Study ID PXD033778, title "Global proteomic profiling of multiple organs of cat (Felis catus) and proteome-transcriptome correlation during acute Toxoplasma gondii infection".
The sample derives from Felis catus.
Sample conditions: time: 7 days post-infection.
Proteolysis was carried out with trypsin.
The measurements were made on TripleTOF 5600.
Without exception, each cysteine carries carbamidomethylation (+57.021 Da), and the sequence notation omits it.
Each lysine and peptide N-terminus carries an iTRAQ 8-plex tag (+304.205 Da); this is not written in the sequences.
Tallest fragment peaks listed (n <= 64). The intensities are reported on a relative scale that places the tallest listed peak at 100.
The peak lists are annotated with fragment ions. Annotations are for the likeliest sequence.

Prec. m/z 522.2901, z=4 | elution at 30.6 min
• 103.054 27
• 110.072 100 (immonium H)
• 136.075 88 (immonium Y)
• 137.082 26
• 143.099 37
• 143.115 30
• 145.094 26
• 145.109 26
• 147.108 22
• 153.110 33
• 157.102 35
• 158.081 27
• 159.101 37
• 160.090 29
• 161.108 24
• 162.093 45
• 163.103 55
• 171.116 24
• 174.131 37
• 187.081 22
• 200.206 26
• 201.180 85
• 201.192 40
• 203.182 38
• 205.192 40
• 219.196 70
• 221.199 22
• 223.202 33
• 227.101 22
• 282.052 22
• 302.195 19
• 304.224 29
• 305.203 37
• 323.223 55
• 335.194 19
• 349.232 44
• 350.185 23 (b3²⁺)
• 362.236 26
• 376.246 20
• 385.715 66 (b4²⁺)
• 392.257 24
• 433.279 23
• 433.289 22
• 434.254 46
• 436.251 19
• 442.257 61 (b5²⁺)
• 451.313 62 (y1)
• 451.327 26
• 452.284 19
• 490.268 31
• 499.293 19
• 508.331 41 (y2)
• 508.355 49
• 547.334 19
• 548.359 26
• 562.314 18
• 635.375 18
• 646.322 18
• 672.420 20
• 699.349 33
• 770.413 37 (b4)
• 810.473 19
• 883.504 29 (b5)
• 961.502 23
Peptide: HQEALIGQSFYGK, probable
Formula: C81[13C]14H148N24[15N]2O26
Calculated mass: 2085.1468 Da
Bonds covered: 5 of 12
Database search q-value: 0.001
Protein match: DOP1 leucine zipper like protein B (DOP1B, A0ABI8AHC0)
Protein's organism: Felis catus
Stretches of unproven order: H1-E3, I6-Y11